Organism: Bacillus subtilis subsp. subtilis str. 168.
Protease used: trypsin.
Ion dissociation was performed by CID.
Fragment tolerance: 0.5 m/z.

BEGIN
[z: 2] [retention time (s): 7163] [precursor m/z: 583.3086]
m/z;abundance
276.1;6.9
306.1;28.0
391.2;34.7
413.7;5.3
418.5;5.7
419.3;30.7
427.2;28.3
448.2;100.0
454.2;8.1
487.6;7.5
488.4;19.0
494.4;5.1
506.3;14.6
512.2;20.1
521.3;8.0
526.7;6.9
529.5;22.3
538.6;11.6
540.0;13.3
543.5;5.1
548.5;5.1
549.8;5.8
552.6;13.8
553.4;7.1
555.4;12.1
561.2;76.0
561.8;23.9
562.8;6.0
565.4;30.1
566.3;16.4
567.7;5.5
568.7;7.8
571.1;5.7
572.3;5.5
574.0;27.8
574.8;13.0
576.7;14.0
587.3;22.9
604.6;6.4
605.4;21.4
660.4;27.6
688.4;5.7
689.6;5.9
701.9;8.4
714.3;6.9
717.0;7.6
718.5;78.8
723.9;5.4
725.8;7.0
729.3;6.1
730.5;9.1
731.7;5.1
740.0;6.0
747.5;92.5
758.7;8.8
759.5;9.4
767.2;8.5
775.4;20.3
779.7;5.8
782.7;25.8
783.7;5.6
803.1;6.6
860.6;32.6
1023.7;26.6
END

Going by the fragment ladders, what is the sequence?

From precursor m/z 583.3086 and charge 2+, the neutral mass comes to 1164.603 Da.

We read the y series from the C-terminus, starting from water plus a proton (19.018):
y2 276.1: +257.1 = a gap consistent with A + W, or C(+57.02) + P, or E + K/Q, or R + T
y3 391.2: +115.1 = D
y4 448.2: +57.0 = G
y5 561.2: +113.0 = L/I
y6 660.4: +99.2 = V
y7 747.5: +87.1 = S
y8 860.6: +113.1 = L/I
y9 1023.7: +163.1 = Y
MH+ minus the last y ion: 141.9 = a gap consistent with A + A

Stepping through the b ions from the N-terminus, beginning from a proton (1.007):
b(n) 306.1: +305.1 = a gap of unknown composition
b(n) 419.3: +113.2 = L/I
b(n) 506.3: +87.0 = S
b(n) 605.4: +99.1 = V
b(n) 718.5: +113.1 = L/I
b(n) 775.4: +56.9 = G
Beyond the last b ion, up to the whole peptide (MH+, less water): 372.2 = a gap consistent with W + W

Together the steps give [141.9 Da]YLSVLGD[257.1 Da], with each open stretch written as its mass. Leu and Ile weigh the same, so both are written L.

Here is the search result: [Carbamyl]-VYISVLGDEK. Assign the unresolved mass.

Gap 141.9 -> [Carbamyl]-V (142.074)
Gap 257.1 -> EK (257.138)
The whole peptide comes to 1164.603 Da, against 1164.603 measured.

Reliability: 0.90
Peaks accounted for: {"y2": 276.1, "b2": 306.1, "y3": 391.2, "b3": 419.3, "y4": 448.2, "b4-H2O": 488.4, "b4": 506.3, "y9++": 512.2, "y5": 561.2, "b5-H2O": 587.3, "b5": 605.4, "y6": 660.4, "b6": 718.5, "y7-H2O": 729.3, "y7": 747.5, "b7": 775.4, "y8": 860.6, "y9": 1023.7}